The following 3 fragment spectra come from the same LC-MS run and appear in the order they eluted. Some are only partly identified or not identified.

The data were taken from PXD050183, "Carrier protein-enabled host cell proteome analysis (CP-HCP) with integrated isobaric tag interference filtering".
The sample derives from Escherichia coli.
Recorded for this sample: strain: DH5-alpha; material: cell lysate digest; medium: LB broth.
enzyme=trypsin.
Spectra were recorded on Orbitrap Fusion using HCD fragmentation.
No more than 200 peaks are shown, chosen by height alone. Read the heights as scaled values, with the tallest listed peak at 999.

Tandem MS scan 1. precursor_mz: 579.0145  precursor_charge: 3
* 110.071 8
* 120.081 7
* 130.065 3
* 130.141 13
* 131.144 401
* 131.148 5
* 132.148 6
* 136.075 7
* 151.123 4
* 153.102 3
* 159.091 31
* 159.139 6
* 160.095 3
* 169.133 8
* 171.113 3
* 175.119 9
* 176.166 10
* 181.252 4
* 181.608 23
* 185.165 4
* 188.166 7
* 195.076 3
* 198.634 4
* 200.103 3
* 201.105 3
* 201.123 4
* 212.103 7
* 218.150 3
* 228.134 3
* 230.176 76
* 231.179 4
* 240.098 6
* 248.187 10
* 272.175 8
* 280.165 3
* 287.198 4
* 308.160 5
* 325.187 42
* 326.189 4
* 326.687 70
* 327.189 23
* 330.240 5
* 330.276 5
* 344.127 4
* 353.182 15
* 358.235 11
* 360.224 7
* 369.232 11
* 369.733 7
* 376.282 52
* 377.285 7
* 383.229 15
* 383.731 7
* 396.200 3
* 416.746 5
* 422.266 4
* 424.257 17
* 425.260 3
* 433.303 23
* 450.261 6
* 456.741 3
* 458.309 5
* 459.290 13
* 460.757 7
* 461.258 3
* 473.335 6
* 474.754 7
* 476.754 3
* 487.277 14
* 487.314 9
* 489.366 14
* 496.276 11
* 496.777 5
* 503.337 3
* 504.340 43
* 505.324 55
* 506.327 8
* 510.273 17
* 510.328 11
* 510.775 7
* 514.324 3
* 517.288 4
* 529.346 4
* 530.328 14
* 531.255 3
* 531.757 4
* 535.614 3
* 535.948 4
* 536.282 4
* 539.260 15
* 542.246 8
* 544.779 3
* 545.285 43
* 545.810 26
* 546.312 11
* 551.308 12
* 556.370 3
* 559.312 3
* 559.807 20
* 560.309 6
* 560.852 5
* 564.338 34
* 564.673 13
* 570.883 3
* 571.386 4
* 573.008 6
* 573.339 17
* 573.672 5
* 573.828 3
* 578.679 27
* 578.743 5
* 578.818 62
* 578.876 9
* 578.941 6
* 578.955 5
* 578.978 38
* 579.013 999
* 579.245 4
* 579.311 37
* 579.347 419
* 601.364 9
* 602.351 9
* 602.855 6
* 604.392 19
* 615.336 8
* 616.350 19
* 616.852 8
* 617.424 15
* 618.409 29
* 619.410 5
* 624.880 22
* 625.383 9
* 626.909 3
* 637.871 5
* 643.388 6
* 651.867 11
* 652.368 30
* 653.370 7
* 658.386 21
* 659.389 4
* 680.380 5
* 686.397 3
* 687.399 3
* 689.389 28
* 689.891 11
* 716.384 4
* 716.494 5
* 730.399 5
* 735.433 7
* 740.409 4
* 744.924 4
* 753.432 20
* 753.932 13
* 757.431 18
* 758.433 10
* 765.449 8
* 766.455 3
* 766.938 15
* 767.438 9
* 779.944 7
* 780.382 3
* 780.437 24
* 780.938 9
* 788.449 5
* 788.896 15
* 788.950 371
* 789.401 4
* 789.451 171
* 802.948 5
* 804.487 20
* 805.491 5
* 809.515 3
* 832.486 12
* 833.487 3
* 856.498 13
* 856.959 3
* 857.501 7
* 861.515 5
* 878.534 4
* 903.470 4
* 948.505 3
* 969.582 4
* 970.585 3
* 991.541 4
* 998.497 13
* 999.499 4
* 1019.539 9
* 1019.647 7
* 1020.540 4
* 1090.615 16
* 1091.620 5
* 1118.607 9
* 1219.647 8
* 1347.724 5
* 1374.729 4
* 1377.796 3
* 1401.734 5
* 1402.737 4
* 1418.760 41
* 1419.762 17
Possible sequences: no confident match

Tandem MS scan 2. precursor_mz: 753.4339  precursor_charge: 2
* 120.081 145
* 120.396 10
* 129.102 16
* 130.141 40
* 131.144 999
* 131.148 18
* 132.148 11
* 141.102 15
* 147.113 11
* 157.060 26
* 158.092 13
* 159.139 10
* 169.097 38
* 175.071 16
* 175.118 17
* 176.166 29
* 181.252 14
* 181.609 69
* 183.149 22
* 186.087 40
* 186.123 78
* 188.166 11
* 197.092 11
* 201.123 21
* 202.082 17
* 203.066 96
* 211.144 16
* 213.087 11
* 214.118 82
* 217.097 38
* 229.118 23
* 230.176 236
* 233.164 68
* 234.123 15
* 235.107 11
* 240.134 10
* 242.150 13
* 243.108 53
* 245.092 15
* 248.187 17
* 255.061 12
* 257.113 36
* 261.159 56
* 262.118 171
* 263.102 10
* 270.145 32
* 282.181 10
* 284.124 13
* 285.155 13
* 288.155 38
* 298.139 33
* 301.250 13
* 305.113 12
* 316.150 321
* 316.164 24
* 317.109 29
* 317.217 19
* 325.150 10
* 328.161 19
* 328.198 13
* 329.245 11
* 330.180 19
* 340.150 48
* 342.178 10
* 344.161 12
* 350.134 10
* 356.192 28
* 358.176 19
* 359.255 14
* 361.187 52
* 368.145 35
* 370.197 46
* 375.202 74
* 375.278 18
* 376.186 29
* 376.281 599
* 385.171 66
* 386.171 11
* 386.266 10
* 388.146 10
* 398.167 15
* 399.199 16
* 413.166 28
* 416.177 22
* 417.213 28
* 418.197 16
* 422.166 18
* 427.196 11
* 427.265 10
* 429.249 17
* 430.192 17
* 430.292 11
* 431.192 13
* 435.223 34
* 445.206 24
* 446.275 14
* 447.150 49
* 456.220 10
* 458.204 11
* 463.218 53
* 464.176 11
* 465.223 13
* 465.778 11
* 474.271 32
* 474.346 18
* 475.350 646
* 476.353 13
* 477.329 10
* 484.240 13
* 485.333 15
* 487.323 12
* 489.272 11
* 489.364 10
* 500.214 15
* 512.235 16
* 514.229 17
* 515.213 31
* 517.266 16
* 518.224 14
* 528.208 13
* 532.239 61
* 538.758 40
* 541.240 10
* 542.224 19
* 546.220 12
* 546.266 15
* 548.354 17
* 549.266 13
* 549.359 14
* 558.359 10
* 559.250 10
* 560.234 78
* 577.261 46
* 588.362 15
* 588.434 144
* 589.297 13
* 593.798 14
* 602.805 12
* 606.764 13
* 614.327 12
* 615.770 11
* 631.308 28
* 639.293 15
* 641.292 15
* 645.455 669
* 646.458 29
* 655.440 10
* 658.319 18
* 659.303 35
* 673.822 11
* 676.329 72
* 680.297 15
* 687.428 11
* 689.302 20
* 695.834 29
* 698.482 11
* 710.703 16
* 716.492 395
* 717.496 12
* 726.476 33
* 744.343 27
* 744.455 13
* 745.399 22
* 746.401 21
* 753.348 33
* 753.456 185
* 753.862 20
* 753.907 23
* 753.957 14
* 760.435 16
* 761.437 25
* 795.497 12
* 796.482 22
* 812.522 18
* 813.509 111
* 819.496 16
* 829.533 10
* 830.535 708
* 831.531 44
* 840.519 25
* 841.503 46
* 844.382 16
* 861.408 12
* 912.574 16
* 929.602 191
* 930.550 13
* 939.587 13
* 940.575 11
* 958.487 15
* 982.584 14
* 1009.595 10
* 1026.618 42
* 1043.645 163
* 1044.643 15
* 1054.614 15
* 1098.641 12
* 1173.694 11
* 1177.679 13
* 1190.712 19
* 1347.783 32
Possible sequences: {"SDLFNVNAGIVK[TMT6plex]": "99%"}
Peaks accounted for: 120.081 is imm F, 130.141 is reporter, 131.144 is reporter, 131.148 is reporter, 132.148 is reporter iso1, 158.092 is internal-NA-CO, 175.071 is a2, 186.087 is internal-NA, 186.123 is internal-NV-CO, 201.123 is internal-DL-CO, 203.066 is b2, 214.118 is internal-NV, 229.118 is internal-DL, 233.164 is internal-LF-CO, 234.123 is internal-FN-CO, 242.150 is internal-AGI, 243.108 is internal-NAG, 261.159 is internal-LF, 262.118 is internal-FN, 285.155 is internal-VNA, 288.155 is a3, 298.139 is b3-H2O, 316.150 is b3, 328.161 is internal-NVN, 342.178 is internal-VNAG, 356.192 is internal-NAGI, 359.255 is y1-NH3, 361.187 is internal-FNV, 375.202 is internal-LFN, 376.186 is internal-DLF, 376.281 is y1, 399.199 is internal-NVNA, 435.223 is a4, 445.206 is b4-H2O, 463.218 is b4, 474.271 is internal-LFNV, 475.350 is y2, 476.353 is y2 iso1, 549.266 is a5, 559.250 is b5-H2O, 560.234 is b5-NH3, 577.261 is b5, 588.434 is y3, 645.455 is y4, 646.458 is y4 iso1, 658.319 is b6-H2O, 659.303 is b6-NH3, 676.329 is b6, 716.492 is y5, 717.496 is y5 iso1, 813.509 is y6-NH3, 830.535 is y6, 831.531 is y6 iso1, 844.382 is b8-NH3, 861.408 is b8, 912.574 is y7-NH3, 929.602 is y7, 1026.618 is y8-NH3, 1043.645 is y8, 1044.643 is y8 iso1, 1173.694 is y9-NH3, 1190.712 is y9

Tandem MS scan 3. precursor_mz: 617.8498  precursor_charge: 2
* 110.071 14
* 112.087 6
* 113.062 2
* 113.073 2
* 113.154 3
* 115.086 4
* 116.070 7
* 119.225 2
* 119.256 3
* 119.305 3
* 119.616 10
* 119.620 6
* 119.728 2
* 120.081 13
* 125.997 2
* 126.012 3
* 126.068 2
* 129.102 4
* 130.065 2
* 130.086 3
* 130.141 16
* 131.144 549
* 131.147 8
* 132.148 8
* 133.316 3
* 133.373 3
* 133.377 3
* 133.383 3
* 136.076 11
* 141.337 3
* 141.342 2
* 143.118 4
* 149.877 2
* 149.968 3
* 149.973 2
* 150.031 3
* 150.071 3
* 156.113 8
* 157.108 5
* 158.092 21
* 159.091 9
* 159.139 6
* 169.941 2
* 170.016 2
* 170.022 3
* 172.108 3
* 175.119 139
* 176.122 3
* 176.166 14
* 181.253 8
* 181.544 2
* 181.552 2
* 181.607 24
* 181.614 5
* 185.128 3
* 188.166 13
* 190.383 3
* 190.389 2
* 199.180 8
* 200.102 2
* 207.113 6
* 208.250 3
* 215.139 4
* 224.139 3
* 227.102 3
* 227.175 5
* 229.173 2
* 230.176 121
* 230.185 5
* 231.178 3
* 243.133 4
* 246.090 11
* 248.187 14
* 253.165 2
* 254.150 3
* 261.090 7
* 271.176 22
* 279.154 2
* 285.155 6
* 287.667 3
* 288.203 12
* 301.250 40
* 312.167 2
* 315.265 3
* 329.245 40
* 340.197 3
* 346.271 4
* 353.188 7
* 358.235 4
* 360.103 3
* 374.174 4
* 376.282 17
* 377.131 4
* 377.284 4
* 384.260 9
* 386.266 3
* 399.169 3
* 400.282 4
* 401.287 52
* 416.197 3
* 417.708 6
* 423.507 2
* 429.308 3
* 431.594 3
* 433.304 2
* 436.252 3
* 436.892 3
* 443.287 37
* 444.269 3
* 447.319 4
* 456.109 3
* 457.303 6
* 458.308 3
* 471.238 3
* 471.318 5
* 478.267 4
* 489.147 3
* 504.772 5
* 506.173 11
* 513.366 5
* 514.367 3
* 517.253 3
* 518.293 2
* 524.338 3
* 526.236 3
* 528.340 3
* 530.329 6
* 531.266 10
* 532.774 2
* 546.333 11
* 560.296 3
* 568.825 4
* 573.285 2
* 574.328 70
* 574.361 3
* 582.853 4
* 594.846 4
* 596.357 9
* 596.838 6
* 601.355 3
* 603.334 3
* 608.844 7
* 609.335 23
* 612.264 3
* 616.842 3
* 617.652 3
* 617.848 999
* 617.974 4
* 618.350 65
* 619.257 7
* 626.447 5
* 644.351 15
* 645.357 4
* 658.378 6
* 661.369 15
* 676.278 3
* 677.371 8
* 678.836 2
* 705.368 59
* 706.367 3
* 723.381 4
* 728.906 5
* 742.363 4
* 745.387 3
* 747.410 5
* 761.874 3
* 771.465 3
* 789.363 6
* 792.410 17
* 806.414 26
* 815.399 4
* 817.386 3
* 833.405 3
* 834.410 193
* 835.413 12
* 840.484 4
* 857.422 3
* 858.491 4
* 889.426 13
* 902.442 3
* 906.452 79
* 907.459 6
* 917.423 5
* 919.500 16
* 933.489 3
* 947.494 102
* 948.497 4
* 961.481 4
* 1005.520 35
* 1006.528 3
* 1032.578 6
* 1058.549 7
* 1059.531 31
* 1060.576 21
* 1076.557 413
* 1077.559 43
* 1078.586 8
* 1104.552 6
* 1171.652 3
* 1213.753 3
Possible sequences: {"[TMT6plex]-VNMMELIR": "99%"}
Peaks accounted for: 112.087 is imm R-NH3, 130.141 is reporter, 131.144 is reporter, 131.147 is reporter, 132.148 is reporter iso1, 157.108 is y1-H2O, 158.092 is y1-NH3, 175.119 is y1, 176.122 is y1 iso1, 199.180 is internal-LI-CO, 215.139 is internal-EL-CO, 227.175 is internal-LI, 243.133 is internal-EL, 246.090 is internal-NM, 261.090 is internal-ME, 271.176 is y2-NH3, 288.203 is y2, 301.250 is a1, 329.245 is b1, 374.174 is internal-MEL, 377.131 is internal-NMM, 384.260 is y3-NH3, 401.287 is y3, 443.287 is b2, 506.173 is internal-NMME, 530.329 is y4, 546.333 is a3, 574.328 is b3, 608.844 is precursor-H2O++, 609.335 is precursor-NH3++, 617.848 is precursor++, 618.350 is precursor++ iso1, 644.351 is y5-NH3, 645.357 is y5-NH3 iso1, 661.369 is y5, 677.371 is a4, 705.368 is b4, 706.367 is b4 iso1, 792.410 is y6, 806.414 is a5, 817.386 is b5-NH3, 834.410 is b5, 835.413 is b5 iso1, 889.426 is y7-NH3, 906.452 is y7, 907.459 is y7 iso1, 919.500 is a6, 947.494 is b6, 948.497 is b6 iso1, 1032.578 is a7, 1060.576 is b7